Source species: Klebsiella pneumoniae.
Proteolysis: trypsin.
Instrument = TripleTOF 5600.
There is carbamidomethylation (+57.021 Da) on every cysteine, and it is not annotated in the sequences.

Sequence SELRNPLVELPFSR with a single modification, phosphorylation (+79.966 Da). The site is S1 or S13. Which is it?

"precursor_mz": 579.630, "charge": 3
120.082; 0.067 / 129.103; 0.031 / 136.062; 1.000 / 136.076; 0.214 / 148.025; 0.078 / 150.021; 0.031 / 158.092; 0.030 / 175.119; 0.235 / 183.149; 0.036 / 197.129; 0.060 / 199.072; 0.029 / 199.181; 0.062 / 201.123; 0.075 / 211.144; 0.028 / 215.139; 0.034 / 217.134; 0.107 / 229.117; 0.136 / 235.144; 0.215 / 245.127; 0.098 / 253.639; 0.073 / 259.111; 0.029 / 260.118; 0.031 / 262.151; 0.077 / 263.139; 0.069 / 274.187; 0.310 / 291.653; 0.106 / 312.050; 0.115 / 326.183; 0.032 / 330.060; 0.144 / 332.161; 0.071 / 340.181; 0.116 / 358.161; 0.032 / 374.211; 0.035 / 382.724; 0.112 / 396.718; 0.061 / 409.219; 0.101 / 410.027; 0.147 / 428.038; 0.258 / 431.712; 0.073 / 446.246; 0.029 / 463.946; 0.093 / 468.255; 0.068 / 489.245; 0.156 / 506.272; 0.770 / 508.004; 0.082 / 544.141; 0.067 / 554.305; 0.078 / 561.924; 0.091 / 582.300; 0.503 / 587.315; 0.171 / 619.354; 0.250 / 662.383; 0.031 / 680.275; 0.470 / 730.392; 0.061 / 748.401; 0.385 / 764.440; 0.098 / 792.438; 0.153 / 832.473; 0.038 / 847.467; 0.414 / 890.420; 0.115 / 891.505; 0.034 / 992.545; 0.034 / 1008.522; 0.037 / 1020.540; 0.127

What is seen for y4 at 506.272, b5 at 680.275 and y7 at 847.467 fits S1 and does not fit S13. Result: site S1, S[Phospho]ELRNPLVELPFSR.

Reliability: almost certain, 99%
Ions assigned: 506.27 is y4, 582.30 is b5-H3PO4, 680.28 is b5, 847.47 is y7, 748.40 is y6, 619.35 is y5, 175.12 is y1, 489.25 is y4-NH3, 792.44 is b7-H3PO4, 229.12 is int VE, 1020.54 is b9-H3PO4, 340.18 is b6-H3PO4 2+, 890.42 is b7, 291.65 is b5-H3PO4 2+, 409.22 is y3, 245.13 is y2-NH3, 262.15 is y2, 201.12 is int VE-CO, 253.64 is y4 2+, 332.16 is int PFS, 468.26 is b4-H3PO4, 120.08 is Imm-F, 396.72 is b7-H3PO4 2+, 730.39 is y6-H2O, 183.15 is int PL-CO, 891.51 is b8-H3PO4, 158.09 is y1-NH3, 199.07 is b2-H3PO4, 211.14 is int PL